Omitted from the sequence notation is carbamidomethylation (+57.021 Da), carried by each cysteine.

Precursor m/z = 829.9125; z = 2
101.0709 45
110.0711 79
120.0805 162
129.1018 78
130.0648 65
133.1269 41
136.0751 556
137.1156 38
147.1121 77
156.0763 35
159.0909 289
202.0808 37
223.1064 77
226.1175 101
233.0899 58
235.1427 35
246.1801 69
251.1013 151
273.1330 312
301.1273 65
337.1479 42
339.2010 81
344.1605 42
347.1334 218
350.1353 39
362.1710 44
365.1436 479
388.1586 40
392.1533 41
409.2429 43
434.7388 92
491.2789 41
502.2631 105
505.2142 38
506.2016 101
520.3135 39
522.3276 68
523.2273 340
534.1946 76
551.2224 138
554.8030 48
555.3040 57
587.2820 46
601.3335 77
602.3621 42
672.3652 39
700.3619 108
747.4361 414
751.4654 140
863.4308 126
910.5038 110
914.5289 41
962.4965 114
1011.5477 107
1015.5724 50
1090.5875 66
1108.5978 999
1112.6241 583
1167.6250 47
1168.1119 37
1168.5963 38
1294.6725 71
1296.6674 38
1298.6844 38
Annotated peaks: 147.1121 [y(1)] | 246.1801 [y(2)] | 409.2429 [y(3)] | 522.3276 [y(4)] | 747.4361 [y(6)] | 910.5038 [y(7)] | 1011.5477 [y(8)] | 1108.5978 [y(9)] | 554.8030 [y(9)(2+)] | 1294.6725 [y(10)] | 251.1013 [b(2)] | 365.1436 [b(3)] | 551.2224 [b(4)] | 129.1018 [y(1)-H2O] | 1090.5875 [y(9)-H2O] | 233.0899 [b(2)-H2O] | 347.1334 [b(3)-H2O] | 534.1946 [b(4)-NH3] | 223.1064 [a(2)] | 337.1479 [a(3)] | 523.2273 [a(4)] | 202.0808 [internal-SN] | 226.1175 [internal-PQ] | 273.1330 [internal-NW-CO] | 301.1273 [internal-NW] | 339.2010 [internal-PQL] | 344.1605 [internal-PTY-H2O] | 362.1710 [internal-PTY] | 388.1586 [internal-SNW] | 502.2631 [internal-YPQL] | 587.2820 [internal-PTYPQ] | 601.3335 [internal-PQLYV] | 700.3619 [internal-PTYPQL] | 101.0709 [imm Q] | 136.0751 [imm Y] | 159.0909 [imm W] | 555.3040 [y(9)(2+) 13C]
Peptide matches:
#1 YSNWPTYPQLYVK - 0.99
Elemental formula: C81H111N17O21
Precursor error: -2.2 ppm
Share of listed intensity explained: 72%
Cleavages seen: 10 of 12
Organism: Homo sapiens
Precursor neutral mass: 1657.810 Da
Residues the ladder does not order: Y1-S2, P8-Q9

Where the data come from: Source species: Homo sapiens. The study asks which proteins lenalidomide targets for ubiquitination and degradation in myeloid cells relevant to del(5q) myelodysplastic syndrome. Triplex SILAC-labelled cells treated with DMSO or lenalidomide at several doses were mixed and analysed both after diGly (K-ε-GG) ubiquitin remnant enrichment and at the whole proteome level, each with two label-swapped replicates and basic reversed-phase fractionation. Conditions of this sample: extract: whole proteome; method: triplex SILAC (light/medium/heavy), basic reversed-phase fractionation, Q Exactive; silac mix: light lenalidomide 1 uM, medium lenalidomide 10 uM, heavy DMSO; fraction: 19. The method of fragmentation was HCD.